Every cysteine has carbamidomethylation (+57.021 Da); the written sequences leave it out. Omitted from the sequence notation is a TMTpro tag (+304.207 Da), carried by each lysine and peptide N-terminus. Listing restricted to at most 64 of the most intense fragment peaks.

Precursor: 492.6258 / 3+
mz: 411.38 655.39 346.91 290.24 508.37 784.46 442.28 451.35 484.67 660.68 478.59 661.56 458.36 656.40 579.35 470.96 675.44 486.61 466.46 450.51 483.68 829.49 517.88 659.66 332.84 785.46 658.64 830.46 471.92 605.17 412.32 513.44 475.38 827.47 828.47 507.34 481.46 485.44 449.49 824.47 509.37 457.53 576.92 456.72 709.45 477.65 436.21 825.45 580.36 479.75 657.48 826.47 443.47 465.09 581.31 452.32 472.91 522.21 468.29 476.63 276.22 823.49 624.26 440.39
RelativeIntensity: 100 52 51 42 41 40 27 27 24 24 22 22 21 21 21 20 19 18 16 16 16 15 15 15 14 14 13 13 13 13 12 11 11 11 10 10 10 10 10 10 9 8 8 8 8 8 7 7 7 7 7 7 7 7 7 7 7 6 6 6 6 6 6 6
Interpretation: HHLEFGK [99%]
Modified residues: only the fixed ones; Calculated monoisotopic mass: 1474.8542 Da; Precursor error: +0.9 ppm; Share of listed intensity explained: 48%; Backbone bonds with an ion: 6 of 6; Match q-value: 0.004; Precursor neutral mass: 1474.856 Da
Peaks accounted for: y1 at 451.35; y2 at 508.37; y3 at 655.39; y4 at 784.46; y5²⁺ at 449.49; y6²⁺ at 517.88; b1 at 442.28; b2 at 579.35; b2²⁺ at 290.24; b3²⁺ at 346.91; b4²⁺ at 411.38; b6²⁺ at 513.44; b1+i at 443.47; y1+i at 452.32; y2+i at 509.37; b2+i at 580.36; y3+i at 656.40; y4+i at 785.46

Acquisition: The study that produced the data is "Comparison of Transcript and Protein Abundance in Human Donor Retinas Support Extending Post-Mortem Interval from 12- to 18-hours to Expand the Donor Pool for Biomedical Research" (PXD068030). Taxonomy: Homo sapiens. Sample details: material: retina (macular punch inferior to fovea); mixed in multiplex: post-mortem interval 12 h and 18 h, 7 donors; fraction: high pH fraction 25% acetonitrile. Protease: trypsin. Mass spectrometer Orbitrap Eclipse, fragmentation CID. Fragments were measured at unit resolution, so match them within 0.5 m/z.